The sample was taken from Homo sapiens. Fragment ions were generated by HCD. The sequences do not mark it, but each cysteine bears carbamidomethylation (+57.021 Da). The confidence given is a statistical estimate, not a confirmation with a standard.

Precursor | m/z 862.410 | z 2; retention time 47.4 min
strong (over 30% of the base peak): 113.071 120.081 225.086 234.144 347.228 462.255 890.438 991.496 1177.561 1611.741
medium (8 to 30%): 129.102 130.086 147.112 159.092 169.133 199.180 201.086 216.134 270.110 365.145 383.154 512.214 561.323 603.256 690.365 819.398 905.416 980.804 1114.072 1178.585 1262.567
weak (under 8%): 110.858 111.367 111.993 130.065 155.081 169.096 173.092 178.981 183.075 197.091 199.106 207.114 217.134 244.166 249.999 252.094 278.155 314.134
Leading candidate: [+42.0106]-AQASFWTAEEVDLSK
Conf.: 99%
Alternatives: n/a
Modifications: acetylation on the N-terminus; Formula: C77H114N18O27; Theoretical neutral mass: 1722.8101 Da; Cleavages seen: 10 of 14; Source protein: Ribonucleoside-diphosphate reductase subunit M2 B (RRM2B, Q7LG56); Position in protein: 59-73; Taxon: Homo sapiens; Precursor neutral mass: 1722.805 Da; Order not fixed by the main ion series: A1-F5
Interpreted peaks: 120.081 = Imm-F, 129.102 = y1-H2O, 130.086 = y1-NH3, 147.112 = y1, 155.081 = internal-TA-H2O, 159.092 = Imm-W, 173.092 = internal-TA, 183.075 = internal-AE-H2O, 201.086 = internal-AE, 216.134 = y2-H2O, 225.086 = b2-NH3, 234.144 = y2, 347.228 = y3, 383.154 = b4-NH3, 462.255 = y4, 561.323 = y5, 690.365 = y6, 819.398 = y7, 890.438 = y8, 905.416 = b8, 991.496 = y9, 1177.561 = y10, 1262.567 = b11